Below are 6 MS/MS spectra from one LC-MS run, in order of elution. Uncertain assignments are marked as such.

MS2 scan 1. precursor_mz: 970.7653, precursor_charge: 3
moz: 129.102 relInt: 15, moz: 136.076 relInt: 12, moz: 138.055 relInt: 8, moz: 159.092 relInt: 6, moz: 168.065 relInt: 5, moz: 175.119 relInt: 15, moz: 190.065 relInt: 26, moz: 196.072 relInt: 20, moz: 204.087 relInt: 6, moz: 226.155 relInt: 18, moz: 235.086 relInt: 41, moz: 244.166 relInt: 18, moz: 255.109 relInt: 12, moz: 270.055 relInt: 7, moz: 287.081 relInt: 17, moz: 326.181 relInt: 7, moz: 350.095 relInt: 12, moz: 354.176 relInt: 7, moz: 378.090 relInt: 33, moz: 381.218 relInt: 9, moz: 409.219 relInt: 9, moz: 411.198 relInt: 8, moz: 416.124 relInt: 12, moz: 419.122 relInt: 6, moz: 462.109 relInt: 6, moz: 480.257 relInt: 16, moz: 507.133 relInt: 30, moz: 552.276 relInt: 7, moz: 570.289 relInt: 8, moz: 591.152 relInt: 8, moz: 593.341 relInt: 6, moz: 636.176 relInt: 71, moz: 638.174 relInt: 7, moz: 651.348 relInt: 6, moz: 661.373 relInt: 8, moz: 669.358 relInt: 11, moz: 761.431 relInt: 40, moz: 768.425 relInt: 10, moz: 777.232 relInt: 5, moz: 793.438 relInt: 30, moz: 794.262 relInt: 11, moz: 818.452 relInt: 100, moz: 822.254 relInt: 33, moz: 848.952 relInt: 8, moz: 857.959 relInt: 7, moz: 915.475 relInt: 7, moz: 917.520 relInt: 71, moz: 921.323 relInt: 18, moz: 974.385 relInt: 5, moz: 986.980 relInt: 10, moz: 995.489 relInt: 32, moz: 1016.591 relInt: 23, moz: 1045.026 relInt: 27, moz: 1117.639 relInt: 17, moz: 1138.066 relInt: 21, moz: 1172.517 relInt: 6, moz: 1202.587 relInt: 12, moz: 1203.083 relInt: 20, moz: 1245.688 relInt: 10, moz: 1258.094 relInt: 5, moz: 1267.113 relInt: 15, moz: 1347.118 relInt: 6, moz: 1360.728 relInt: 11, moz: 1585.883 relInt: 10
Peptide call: (cam)-C(cam)C(cam)EEWVC(cam)DEPKDQTVVGPALAAYR
Conf.: 90%
Close rivals: -
Assignments:
136.076 → imm(Y)
159.092 → imm(W)
175.119 → y1
190.065 → a1
226.155 → PK internal
350.095 → a2
378.090 → b2
381.218 → y7++
409.219 → y3
419.122 → C(cam)EE internal
480.257 → y4
507.133 → b3
570.289 → PKDQT internal
593.341 → y5
636.176 → b4
669.358 → PKDQTV internal
761.431 → y7
793.438 → y15++
794.262 → a5
818.452 → y8
822.254 → b5
848.952 → y16-H2O++
857.959 → y16++
915.475 → y17++
917.520 → y9
921.323 → b6
986.980 → y18-NH3++
995.489 → y18++
1016.591 → y10
1045.026 → y19++
1117.639 → y11
1138.066 → y20++
1202.587 → y21++
1203.083 → y21++ isotope
1245.688 → y12
1258.094 → y22-H2O++
1267.113 → y22++
1347.118 → y23++
1360.728 → y13
1585.883 → y15

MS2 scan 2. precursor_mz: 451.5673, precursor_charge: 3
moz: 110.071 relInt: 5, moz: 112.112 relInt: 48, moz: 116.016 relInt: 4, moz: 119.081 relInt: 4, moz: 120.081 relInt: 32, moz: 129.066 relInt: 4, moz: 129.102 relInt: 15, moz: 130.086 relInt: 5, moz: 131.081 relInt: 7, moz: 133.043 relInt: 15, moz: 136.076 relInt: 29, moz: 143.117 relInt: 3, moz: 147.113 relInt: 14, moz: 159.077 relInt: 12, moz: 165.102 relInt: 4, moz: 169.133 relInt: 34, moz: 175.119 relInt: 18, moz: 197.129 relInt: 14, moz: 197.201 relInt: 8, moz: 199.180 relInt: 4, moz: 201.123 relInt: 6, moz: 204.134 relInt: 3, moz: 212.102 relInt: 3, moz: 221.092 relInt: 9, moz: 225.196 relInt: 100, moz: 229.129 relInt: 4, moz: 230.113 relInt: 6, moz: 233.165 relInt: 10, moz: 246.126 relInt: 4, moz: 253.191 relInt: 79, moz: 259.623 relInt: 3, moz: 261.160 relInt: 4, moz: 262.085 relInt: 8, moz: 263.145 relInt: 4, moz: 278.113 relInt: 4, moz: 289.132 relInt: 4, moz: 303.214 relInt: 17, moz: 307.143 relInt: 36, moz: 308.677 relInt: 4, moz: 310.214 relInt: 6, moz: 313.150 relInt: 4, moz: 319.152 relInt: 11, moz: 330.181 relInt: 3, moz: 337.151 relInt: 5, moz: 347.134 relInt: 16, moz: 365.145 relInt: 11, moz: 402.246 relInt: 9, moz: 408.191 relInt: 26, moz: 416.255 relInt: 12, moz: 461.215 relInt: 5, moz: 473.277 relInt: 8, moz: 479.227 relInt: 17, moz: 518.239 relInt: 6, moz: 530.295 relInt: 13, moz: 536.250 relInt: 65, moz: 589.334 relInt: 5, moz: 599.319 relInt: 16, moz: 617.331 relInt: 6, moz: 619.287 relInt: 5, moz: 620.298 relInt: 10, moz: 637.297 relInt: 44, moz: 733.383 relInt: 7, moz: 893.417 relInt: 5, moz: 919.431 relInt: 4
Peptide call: (+26)-IIYGGSVTGATC(cam)K
Conf.: 90%
Close rivals: -
Assignments:
112.112 → a1
129.066 → GA internal
129.102 → y1-H2O
130.086 → y1-NH3
131.081 → TG-CO internal
133.043 → imm(C(cam))
136.076 → imm(Y)
147.113 → y1
159.077 → TG internal
201.123 → VT internal
212.102 → TGA-H2O internal
221.092 → YG internal
225.196 → a2
230.113 → TGA internal
253.191 → b2
259.623 → y5-H2O++
262.085 → TC(cam) internal
278.113 → YGG internal
289.132 → y2-H2O
307.143 → y2
313.150 → y10+++
319.152 → y6++
365.145 → YGGS internal
408.191 → y3
416.255 → b3
461.215 → y4-H2O
473.277 → b4
479.227 → y4
518.239 → y5-H2O
530.295 → b5
536.250 → y5
589.334 → a6
599.319 → b6-H2O
617.331 → b6
619.287 → y6-H2O
637.297 → y6
919.431 → y10-H2O

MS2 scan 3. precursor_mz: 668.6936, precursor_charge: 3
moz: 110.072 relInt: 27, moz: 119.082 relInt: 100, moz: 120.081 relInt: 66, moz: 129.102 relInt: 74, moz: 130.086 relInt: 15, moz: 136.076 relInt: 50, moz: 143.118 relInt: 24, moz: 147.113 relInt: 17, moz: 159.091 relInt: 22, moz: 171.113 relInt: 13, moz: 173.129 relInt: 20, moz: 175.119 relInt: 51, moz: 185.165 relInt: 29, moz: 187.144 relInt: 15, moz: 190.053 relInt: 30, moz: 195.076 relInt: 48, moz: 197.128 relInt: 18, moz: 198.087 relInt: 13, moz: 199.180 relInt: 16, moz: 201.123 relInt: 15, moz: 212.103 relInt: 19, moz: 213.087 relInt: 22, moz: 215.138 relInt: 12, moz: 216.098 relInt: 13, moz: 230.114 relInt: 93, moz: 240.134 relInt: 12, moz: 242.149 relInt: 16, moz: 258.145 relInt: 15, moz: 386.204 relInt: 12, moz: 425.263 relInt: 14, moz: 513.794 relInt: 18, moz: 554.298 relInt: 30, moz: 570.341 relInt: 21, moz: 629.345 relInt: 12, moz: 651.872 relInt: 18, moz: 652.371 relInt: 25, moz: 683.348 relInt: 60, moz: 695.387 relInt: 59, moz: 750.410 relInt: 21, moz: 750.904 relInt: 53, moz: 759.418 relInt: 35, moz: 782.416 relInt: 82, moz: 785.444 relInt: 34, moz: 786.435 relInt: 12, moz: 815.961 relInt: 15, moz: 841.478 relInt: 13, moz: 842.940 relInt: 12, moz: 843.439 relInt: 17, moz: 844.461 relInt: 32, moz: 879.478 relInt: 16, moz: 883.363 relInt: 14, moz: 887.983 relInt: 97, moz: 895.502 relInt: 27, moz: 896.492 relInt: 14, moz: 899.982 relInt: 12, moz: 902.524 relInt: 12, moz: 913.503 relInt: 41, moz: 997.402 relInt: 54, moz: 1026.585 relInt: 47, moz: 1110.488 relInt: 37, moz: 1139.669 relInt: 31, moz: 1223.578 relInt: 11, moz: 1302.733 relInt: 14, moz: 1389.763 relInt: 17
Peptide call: TQSGLQSYLLQFH(cam)GLVR
Conf.: 70%
Close rivals: -
Assignments:
110.072 → imm(H)
120.081 → imm(F)
136.076 → imm(Y)
143.118 → GL-CO internal
171.113 → GL internal
175.119 → y1
198.087 → QS-H2O internal
212.103 → b2-H2O
213.087 → b2-NH3
216.098 → QS internal
230.114 → b2
240.134 → SGL-H2O internal
242.149 → LQ internal
258.145 → SGL internal
386.204 → QSGL internal
513.794 → y8++
570.341 → y9++
651.872 → y10++
652.371 → y10++ isotope
695.387 → y11++
750.410 → y12-H2O++
750.904 → y12-NH3++
759.418 → y12++
785.444 → y6
815.961 → y13++
844.461 → y14++
879.478 → y15-NH3++
887.983 → y15++
913.503 → y7
1026.585 → y8
1139.669 → y9
1302.733 → y10
1389.763 → y11

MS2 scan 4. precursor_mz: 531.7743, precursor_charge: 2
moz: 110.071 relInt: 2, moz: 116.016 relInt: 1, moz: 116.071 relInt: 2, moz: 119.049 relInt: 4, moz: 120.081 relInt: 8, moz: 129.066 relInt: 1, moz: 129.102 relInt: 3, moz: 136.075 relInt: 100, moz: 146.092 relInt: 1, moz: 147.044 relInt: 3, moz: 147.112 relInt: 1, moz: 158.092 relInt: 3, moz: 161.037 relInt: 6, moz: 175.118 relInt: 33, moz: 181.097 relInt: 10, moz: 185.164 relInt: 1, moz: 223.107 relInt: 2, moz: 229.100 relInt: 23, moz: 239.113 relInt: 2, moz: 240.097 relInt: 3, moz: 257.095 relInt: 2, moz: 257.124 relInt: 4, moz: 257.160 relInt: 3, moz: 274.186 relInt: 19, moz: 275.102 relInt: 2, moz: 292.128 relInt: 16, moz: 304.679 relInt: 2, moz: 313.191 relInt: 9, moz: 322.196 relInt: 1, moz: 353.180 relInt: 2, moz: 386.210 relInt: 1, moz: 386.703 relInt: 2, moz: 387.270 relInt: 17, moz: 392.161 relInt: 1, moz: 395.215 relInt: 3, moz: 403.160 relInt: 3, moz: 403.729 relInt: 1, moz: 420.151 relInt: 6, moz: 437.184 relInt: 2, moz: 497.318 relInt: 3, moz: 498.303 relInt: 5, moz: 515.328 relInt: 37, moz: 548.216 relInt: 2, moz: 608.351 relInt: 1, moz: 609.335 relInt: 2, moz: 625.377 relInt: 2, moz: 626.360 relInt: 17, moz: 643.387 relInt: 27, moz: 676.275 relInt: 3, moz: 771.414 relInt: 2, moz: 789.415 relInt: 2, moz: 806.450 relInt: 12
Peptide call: no reliable match

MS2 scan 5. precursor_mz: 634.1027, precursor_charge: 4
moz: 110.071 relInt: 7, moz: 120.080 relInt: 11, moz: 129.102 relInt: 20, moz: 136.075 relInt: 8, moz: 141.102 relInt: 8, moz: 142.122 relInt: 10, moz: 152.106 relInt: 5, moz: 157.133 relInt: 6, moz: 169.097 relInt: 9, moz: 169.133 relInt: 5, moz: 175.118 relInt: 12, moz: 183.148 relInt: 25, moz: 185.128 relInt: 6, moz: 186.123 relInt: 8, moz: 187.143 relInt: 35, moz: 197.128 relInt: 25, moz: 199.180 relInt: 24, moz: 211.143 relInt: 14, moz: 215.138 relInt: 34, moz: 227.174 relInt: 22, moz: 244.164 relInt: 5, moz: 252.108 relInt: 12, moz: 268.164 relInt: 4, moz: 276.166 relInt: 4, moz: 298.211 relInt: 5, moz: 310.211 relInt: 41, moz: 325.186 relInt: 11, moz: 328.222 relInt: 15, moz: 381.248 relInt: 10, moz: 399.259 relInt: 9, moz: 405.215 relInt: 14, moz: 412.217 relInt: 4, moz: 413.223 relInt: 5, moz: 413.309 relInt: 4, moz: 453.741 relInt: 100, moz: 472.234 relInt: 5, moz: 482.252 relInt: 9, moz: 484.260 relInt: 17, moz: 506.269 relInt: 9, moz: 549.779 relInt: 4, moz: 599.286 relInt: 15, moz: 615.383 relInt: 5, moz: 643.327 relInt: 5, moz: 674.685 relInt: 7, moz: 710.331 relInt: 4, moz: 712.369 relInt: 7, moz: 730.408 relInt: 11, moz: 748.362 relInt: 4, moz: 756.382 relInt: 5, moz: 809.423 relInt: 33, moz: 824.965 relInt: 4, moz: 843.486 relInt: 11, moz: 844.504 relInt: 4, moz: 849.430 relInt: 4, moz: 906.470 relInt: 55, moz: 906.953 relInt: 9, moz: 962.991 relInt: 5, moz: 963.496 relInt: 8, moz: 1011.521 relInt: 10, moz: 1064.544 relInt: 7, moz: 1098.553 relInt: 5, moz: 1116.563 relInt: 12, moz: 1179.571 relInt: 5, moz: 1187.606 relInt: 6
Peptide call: LTLLAPLNSVFK(cam)DGTPPIDAHTR
Conf.: 70%
Close rivals: -
Assignments:
110.071 → imm(H)
120.080 → imm(F)
141.102 → AP-CO internal
157.133 → LA-CO internal
169.097 → AP internal
175.118 → y1
183.148 → PL-CO internal
185.128 → LA internal
187.143 → a2
197.128 → b2-H2O
199.180 → LL-CO internal
211.143 → PL internal
215.138 → b2
227.174 → LL internal
276.166 → y2
298.211 → LLA internal
310.211 → b3-H2O
325.186 → PLN internal
328.222 → b3
399.259 → TLLA internal
405.215 → y7++
412.217 → PLNS internal
413.223 → y3
453.741 → y8++
484.260 → y4
599.286 → y5
674.685 → y18+++
712.369 → y6
756.382 → y13++
809.423 → y7
849.430 → y15++
906.470 → y8
962.991 → y17++
963.496 → y17++ isotope
1011.521 → y18++
1064.544 → y10
1179.571 → y11

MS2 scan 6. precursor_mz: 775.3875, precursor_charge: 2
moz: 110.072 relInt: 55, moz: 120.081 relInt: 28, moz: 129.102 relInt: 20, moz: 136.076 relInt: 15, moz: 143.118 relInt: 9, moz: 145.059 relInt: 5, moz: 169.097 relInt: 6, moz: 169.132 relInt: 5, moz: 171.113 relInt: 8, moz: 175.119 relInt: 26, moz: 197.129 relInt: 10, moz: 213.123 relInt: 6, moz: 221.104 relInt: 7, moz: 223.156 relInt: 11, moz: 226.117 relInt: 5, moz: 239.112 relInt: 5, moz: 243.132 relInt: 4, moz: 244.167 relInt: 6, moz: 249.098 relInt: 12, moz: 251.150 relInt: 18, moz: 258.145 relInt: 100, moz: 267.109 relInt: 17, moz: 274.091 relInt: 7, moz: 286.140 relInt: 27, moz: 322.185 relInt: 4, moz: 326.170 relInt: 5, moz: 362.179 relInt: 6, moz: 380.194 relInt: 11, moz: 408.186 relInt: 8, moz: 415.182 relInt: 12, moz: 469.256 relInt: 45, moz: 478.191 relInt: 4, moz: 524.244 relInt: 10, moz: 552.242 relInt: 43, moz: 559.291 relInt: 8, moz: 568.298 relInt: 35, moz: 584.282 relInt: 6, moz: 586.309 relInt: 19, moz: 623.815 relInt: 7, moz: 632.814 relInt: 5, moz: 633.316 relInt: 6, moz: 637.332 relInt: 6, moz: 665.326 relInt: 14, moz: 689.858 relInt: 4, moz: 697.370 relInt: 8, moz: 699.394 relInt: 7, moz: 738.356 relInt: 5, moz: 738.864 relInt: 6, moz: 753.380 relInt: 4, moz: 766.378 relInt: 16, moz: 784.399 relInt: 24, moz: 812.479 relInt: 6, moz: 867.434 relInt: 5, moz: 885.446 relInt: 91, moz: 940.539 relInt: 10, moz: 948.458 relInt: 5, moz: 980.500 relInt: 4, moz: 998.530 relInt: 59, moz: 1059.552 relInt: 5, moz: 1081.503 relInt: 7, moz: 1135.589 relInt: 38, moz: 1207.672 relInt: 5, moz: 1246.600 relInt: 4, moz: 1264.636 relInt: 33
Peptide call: (cam)-DIEHLTSLDFFR
Conf.: 70%
Close rivals: -
Assignments:
110.072 → imm(H)
120.081 → imm(F)
145.059 → a1
175.119 → y1
223.156 → HL-CO internal
239.112 → EH-CO internal
243.132 → IE internal
249.098 → EH-H2O internal
251.150 → HL internal
258.145 → a2
267.109 → EH internal
286.140 → b2
322.185 → y2
380.194 → IEH internal
415.182 → b3
469.256 → y3
524.244 → a4
552.242 → b4
559.291 → y9-H2O++
568.298 → y9++
584.282 → y4
623.815 → y10-H2O++
632.814 → y10++
633.316 → y10++ isotope
637.332 → a5
665.326 → b5
697.370 → y5
766.378 → b6
784.399 → y6
867.434 → y7-H2O
885.446 → y7
998.530 → y8
1135.589 → y9
1264.636 → y10

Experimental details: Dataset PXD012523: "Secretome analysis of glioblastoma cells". Source species: Homo sapiens. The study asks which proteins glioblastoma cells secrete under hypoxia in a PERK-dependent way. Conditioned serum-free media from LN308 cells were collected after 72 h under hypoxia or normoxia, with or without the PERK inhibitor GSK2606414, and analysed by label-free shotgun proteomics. Experimental condition: strain: LN308 glioblastoma cell line; material: conditioned medium (secretome); medium: serum-free DMEM; extract: ethanol-precipitated proteins, tryptic digest. Enzymatic digestion was performed using trypsin. MS instrument: Q Exactive | fragmentation: HCD.